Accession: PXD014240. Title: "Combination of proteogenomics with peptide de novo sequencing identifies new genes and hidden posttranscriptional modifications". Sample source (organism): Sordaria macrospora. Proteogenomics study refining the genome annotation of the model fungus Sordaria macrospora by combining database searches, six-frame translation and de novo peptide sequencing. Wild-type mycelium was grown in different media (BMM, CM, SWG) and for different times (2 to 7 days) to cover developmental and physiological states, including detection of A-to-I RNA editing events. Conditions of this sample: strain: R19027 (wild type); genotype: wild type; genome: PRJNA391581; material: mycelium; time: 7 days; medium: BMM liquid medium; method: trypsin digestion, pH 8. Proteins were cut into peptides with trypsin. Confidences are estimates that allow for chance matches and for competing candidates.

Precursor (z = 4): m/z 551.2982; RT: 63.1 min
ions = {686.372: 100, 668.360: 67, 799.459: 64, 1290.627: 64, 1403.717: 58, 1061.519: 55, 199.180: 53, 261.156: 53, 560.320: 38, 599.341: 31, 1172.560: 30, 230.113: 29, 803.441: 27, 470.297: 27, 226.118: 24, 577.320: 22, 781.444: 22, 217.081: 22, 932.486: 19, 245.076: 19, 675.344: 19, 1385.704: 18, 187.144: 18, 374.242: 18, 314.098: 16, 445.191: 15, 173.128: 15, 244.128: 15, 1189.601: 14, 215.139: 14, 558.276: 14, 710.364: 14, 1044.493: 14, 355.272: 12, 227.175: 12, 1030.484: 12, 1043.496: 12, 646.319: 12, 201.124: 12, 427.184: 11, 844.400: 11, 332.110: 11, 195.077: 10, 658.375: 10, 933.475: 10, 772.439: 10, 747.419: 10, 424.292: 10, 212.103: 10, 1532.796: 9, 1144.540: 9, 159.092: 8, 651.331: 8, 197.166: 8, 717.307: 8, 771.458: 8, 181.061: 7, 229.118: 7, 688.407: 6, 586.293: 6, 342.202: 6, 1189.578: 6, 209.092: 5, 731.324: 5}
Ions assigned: [(261.156, "y2 +NK"), (374.242, "y3 +L"), (560.320, "y4 +W"), (675.344, "y5 +D"), (803.441, "y6 +K"), (932.486, "y7 +E"), (1061.519, "y8 +E"), (1189.578, "y9 +Q"), (1290.627, "y10 +T"), (1403.717, "y11 +L"), (355.272, "b3 +KLI"), (470.297, "b4 +D"), (599.341, "b5 +E"), (686.372, "b6 +S"), (799.459, "b7 +L"), (244.128, "y2-NH3"), (1044.493, "y8-NH3"), (1172.560, "y9-NH3"), (586.293, "y9-H2O++"), (1385.704, "y11-H2O"), (668.360, "b6-H2O"), (781.444, "b7-H2O"), (658.375, "a6"), (771.458, "a7"), (173.128, "int SL-CO"), (187.144, "int LT-CO"), (199.180, "int LI-CO"), (201.124, "int SL"), (212.103, "int TQ-H2O"), (215.139, "int LT"), (217.081, "int ES"), (227.175, "int LI"), (229.118, "int ID"), (230.113, "int TQ"), (245.076, "int DE"), (314.098, "int DES-H2O"), (332.110, "int DES"), (342.202, "int LID"), (445.191, "int IDES"), (159.092, "immonium W")]
Candidate: KLIDESLLTQEEKDWLNK, very high, 99%
Modified residues: none; Formula: C98H160N24O33; Precursor mass error: +2.6 ppm; Backbone bonds with an ion: 14 of 17; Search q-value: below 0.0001; Protein: Probable Xaa-Pro aminopeptidase P (SMACR_08089, A0A8S8ZKU6); Species: Sordaria macrospora; Order taken from the database: K1-I3, N17-K18